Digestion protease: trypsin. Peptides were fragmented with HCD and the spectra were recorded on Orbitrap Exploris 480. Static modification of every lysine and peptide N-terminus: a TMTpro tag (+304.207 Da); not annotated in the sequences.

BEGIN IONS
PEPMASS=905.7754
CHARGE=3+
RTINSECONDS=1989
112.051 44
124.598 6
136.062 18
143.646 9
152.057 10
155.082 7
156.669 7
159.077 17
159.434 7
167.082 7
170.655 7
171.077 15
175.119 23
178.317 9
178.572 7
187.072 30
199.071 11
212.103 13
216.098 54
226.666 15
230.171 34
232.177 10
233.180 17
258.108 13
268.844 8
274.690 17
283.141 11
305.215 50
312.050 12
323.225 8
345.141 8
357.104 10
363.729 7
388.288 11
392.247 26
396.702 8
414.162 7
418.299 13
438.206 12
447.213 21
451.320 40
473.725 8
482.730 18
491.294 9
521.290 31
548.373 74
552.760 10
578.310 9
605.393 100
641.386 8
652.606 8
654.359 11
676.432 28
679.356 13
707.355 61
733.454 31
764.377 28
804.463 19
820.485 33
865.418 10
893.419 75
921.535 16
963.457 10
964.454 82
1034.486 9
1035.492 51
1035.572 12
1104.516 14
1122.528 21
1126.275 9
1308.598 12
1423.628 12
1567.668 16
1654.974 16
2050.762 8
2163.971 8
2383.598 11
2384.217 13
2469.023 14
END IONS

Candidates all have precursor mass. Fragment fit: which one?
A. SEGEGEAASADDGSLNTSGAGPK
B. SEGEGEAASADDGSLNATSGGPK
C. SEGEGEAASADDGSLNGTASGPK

Option A: SEGEGEAASADDGSLNTSGAGPK. Counting the matched b and y ions gives 21 for A, 18 for B and 18 for C.

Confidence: 99%
Annotation: int(GP) at 155.082, int(AS) at 159.077, int(EG) at 187.072, int(NT) at 216.098, int(GEA) at 258.108, y2²⁺ at 274.690, int(GAGP) at 283.141, tag ion at 305.215, int(ASAD) at 345.141, b1 at 392.247, y1 at 451.320, b2 at 521.290, y2 at 548.373, b3 at 578.310, y3 at 605.393, y4 at 676.432, a4 at 679.356, b4 at 707.355, y5 at 733.454, b5 at 764.377, y6 at 820.485, a6 at 865.418, b6 at 893.419, y7 at 921.535, b7 at 964.454, b8 at 1035.492, y8 at 1035.572, b9-H2O at 1104.516, b9 at 1122.528, b11 at 1308.598, b12 at 1423.628, b14 at 1567.668